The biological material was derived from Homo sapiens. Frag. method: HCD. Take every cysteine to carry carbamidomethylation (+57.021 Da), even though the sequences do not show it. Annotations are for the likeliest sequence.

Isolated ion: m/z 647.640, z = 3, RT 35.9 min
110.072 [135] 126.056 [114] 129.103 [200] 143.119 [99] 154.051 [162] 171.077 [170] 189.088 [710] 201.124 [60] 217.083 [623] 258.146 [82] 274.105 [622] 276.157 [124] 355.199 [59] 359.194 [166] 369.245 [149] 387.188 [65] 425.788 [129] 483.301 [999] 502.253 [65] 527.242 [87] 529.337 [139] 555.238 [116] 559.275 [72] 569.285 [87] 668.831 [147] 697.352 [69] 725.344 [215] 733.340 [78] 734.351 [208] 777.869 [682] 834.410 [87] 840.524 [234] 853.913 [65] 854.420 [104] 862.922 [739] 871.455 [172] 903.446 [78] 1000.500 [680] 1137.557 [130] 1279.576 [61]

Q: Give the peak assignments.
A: 862.922 = y17++, 189.088 = a2, 777.869 = y15++, 1000.500 = y10, 217.083 = b2, 274.105 = b3, 725.344 = y14-H2O++, 734.351 = y14++, 359.194 = a4, 668.831 = y13++, 110.072 = imm(H), 1137.557 = y11, 276.157 = y2, 854.420 = y17-H2O++ isotope, 569.285 = y11++, 834.410 = y16++, 258.146 = y2-H2O, 903.446 = y9, 733.340 = y7, 559.275 = y5, 502.253 = y4, 387.188 = b4, 853.913 = y17-H2O++, 201.124 = internal LS, 355.199 = internal PEK

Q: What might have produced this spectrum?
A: SEGLSMAQHPGLSSGPEKE
ID confidence: 0.90

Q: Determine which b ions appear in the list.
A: b2, b3 and b4.

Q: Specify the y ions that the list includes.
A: y2, y4, y5, y7, y9, y10, y11, y13, y14, y15, y16 and y17.

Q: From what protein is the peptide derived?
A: rRNA methyltransferase 1, mitochondrial (MRM1, Q6IN84), residues 330 to 348.

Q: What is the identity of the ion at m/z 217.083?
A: Assignment for m/z 217.083: b2, i.e. the first 2 residues (SE), charge 1+.